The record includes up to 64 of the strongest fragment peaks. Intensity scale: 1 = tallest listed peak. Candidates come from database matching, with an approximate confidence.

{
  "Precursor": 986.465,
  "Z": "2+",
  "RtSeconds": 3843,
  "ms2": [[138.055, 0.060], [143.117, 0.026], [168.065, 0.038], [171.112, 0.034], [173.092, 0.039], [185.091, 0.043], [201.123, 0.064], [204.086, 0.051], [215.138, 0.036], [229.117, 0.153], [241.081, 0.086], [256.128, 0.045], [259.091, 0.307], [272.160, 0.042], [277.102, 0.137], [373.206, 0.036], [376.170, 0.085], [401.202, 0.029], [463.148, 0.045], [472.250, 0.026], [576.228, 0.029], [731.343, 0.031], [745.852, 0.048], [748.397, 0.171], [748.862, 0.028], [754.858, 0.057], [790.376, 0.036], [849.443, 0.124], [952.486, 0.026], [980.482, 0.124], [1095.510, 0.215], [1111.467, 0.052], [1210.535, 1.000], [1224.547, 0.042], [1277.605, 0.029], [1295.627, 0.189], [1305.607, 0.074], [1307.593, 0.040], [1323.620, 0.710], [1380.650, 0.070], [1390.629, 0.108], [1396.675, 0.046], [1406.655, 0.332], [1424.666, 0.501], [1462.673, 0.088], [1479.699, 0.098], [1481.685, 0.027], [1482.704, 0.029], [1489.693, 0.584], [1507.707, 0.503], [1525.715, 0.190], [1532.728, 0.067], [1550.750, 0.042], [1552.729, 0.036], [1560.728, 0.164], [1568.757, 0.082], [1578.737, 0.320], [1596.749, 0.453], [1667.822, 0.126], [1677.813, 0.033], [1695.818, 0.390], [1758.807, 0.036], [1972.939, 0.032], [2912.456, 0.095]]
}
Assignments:
143.117 → int AV-CO
171.112 → int AV
173.092 → int TA
201.123 → int DL-CO
215.138 → int LT
229.117 → int DL
259.091 → y2-H2O
272.160 → int TAV
277.102 → y2
373.206 → int TTAV
376.170 → y3
401.202 → int TAVE
463.148 → int TMDD
472.250 → b4
748.397 → b6
849.443 → b7
952.486 → a8
980.482 → b8
1095.510 → b9
1210.535 → b10
1295.627 → a11
1305.607 → b11-H2O
1323.620 → b11
1396.675 → a12
1406.655 → b12-H2O
1424.666 → b12
1507.707 → b13-H2O
1525.715 → b13
1568.757 → a14
1578.737 → b14-H2O
1596.749 → b14
1667.822 → a15
1677.813 → b15-H2O
1695.818 → b15
Leading candidate: VSERYLTMDDLTTAVEE
Certainty: secure
Mods: none
Bond coverage: 11 of 16
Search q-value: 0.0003
Precursor neutral mass: 1970.915 Da
Residues whose order the peaks leave open: V1-R4, Y5-L6

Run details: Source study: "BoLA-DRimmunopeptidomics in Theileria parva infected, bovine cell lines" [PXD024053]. Sample: Bos taurus. These peptides were analyzed without prior protease digestion.